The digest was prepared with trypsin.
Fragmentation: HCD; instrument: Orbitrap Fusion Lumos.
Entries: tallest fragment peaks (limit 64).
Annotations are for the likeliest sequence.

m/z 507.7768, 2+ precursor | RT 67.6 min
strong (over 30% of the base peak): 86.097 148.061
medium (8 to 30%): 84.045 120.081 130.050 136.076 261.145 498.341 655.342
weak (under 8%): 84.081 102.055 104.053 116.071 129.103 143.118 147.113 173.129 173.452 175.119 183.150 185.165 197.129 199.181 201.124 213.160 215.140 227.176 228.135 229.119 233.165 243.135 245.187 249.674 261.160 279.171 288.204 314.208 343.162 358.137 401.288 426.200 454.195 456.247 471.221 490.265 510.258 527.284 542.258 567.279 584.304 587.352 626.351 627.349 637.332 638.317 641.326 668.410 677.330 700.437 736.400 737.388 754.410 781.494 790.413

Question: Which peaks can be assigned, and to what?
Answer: [(148.061, "y1 +E"), (261.145, "y2 +I"), (358.137, "b3 +QND"), (471.221, "b4 +I"), (584.304, "b5 +L"), (655.342, "b6 +A"), (754.410, "b7 +V"), (130.050, "y1-H2O"), (243.135, "y2-H2O"), (454.195, "b4-NH3"), (567.279, "b5-NH3"), (637.332, "b6-H2O"), (638.317, "b6-NH3"), (736.400, "b7-H2O"), (737.388, "b7-NH3"), (627.349, "a6"), (185.165, "int(VI-CO)"), (199.181, "int(IL-CO)"), (201.124, "int(DI-CO)"), (213.160, "int(VI)"), (227.176, "int(IL)"), (229.119, "int(DI)"), (343.162, "int(NDI)"), (456.247, "int(NDIL)"), (84.045, "Imm-E-H2O"), (86.097, "Imm-L/I"), (102.055, "Imm-E")]

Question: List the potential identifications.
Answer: QNDILAVIE
Est. probability: 0.99

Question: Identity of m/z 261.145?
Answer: The identity of the m/z 261.145 peak is y2: the last 2 residues (IE), charge 1+.

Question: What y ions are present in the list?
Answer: y1 and y2.